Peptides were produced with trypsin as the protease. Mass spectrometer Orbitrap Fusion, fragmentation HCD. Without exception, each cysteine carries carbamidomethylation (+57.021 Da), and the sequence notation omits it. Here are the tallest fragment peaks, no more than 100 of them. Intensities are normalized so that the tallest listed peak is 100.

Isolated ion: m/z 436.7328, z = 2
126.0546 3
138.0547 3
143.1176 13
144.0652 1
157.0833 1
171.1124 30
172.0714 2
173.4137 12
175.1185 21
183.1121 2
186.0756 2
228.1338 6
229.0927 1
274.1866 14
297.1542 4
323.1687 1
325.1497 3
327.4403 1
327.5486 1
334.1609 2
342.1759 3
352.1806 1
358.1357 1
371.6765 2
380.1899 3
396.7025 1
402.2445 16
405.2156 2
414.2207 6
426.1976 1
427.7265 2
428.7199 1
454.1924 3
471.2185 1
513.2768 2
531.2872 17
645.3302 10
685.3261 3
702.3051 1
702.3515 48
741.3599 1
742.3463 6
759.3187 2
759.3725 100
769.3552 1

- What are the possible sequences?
  LGGGGDLGAR
Confidence: 99%
Other candidates: nothing close

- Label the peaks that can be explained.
  m/z 759.3725: y9
m/z 702.3515: y8
m/z 171.1124: b2
m/z 175.1185: y1
m/z 531.2872: y5
m/z 143.1176: a2
m/z 645.3302: y7
m/z 742.3463: y9-NH3
m/z 228.1338: b3
m/z 380.1899: y9 2+
m/z 342.1759: b5
m/z 685.3261: y8-NH3
m/z 513.2768: y5-H2O
m/z 427.7265: prec-H2O 2+
m/z 172.0714: int(GGG)
m/z 371.6765: y9-NH3 2+
m/z 229.0927: int(GGGG)
m/z 323.1687: y7 2+
m/z 741.3599: y9-H2O